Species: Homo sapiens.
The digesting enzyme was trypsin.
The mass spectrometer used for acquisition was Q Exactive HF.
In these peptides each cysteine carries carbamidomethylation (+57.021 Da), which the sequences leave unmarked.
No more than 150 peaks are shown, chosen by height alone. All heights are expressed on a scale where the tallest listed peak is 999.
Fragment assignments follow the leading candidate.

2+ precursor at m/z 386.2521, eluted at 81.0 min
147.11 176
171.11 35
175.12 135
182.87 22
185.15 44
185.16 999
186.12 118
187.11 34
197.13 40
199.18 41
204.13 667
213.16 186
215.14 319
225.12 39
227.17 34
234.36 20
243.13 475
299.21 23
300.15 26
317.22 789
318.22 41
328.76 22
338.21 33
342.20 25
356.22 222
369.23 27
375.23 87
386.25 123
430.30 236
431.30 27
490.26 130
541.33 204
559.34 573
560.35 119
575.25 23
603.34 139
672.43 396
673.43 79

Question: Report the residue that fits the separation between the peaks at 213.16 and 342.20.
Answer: The gap equals 129.04 and corresponds to glutamate (E), which has a residue mass of 129.04.

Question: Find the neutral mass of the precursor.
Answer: 770.490 Da, calculated as (m/z − 1.00728) × 2.

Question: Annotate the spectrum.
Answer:
147.11: y1+
171.11: internal LG
185.16: a2+
186.12: y2-H2O+
187.11: y2-NH3+
199.18: internal IL-CO
204.13: y2+
213.16: b2+
215.14: internal LE-CO
225.12: internal LE-H2O
227.17: internal IL
243.13: internal LE
299.21: y3-H2O+
317.22: y3+
318.22: y3+ M+1
338.21: internal LEI-H2O
342.20: b3+
356.22: internal LEI
386.25: p++
430.30: y4+
431.30: y4+ M+1
541.33: y5-H2O+
559.34: y5+
560.35: y5+ M+1
672.43: y6+
673.43: y6+ M+1

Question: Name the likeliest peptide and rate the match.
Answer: VLEILGK (confidence 99%)

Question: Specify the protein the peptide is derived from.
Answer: Nicotinamide phosphoribosyltransferase (NAMPT, P43490), residues 324 to 330.

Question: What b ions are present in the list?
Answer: b2 and b3.